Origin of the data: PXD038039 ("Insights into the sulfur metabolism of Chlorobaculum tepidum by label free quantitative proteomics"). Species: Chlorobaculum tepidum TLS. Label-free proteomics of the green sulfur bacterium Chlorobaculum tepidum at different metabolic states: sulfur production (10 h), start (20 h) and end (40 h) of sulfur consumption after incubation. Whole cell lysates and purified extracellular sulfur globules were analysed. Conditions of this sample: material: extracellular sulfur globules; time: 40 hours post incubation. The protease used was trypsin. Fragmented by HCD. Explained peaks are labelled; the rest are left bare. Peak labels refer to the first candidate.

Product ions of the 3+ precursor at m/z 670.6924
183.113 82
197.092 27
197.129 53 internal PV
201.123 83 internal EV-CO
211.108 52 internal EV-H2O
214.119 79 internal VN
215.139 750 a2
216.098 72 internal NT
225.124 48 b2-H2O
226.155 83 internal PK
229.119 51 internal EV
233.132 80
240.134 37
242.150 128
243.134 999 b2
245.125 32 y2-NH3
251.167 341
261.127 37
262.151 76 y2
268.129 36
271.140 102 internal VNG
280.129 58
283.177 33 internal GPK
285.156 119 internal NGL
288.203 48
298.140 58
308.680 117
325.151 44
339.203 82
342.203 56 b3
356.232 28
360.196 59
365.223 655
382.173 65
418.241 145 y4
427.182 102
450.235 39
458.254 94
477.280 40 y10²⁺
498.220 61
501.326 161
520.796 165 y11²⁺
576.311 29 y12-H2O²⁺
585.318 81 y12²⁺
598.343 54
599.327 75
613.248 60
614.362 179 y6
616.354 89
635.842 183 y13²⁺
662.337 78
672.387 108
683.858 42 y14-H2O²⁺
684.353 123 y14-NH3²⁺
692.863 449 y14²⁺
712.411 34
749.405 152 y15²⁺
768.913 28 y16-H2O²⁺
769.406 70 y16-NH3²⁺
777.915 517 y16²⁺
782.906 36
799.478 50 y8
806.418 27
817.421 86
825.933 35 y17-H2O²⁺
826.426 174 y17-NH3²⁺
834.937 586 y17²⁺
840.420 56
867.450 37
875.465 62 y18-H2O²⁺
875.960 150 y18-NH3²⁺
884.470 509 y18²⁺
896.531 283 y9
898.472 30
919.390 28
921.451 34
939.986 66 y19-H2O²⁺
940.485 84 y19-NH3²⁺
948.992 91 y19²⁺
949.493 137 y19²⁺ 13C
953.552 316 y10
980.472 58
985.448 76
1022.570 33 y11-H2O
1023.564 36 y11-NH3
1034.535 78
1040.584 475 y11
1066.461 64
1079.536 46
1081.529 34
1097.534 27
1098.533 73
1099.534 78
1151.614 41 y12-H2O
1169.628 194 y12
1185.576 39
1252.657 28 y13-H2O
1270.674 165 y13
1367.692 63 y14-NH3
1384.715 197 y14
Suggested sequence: IEVNGLNTESGPKGPVGVSR, probability 99%
Mods: none; Elemental formula: C85H144N26O30; Calculated monoisotopic mass: 2009.0542 Da; Matched intensity: 69%; Source protein: Bacteriochlorophyll a protein (fmoA, Q46393); Species: Chlorobaculum tepidum